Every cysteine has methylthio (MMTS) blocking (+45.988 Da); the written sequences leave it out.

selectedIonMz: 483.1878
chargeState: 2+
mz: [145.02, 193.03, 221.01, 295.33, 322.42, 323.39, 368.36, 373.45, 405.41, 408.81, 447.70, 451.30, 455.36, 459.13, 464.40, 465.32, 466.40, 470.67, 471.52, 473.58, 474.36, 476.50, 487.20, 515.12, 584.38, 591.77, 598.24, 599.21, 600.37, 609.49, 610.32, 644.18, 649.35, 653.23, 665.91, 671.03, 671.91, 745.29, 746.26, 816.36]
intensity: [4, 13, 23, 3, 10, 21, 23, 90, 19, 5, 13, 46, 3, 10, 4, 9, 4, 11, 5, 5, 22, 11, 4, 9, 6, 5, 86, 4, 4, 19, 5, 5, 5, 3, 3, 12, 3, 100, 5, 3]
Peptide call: CAFFEM(ox)R
Match probability: 0.99
Matched intensity: 65%; Bond coverage: 5 of 6; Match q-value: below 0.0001; Protein: NADH dehydrogenase [ubiquinone] iron-sulfur protein 5 (BEMITA_LOCUS10996, A0A9P0F521); Neutral mass: 964.361 Da
Peak annotations: {"193.03": "a2", "221.01": "b2", "373.45": "y5++", "408.81": "y6++", "451.30": "y3", "474.36": "parent-H2O++", "487.20": "a4", "515.12": "b4", "598.24": "y4", "599.21": "y4 iso1", "644.18": "b5", "745.29": "y5", "746.26": "y5 iso1", "816.36": "y6"}

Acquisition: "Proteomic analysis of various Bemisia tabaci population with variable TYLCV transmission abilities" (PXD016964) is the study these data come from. Sample organism: Bemisia tabaci. Conditions of this sample: material: whole adult insects; medium: cotton seedlings. Digest: trypsin. Instrument: LTQ Orbitrap Velos. Fragments were measured at unit resolution, so match them within 0.5 m/z.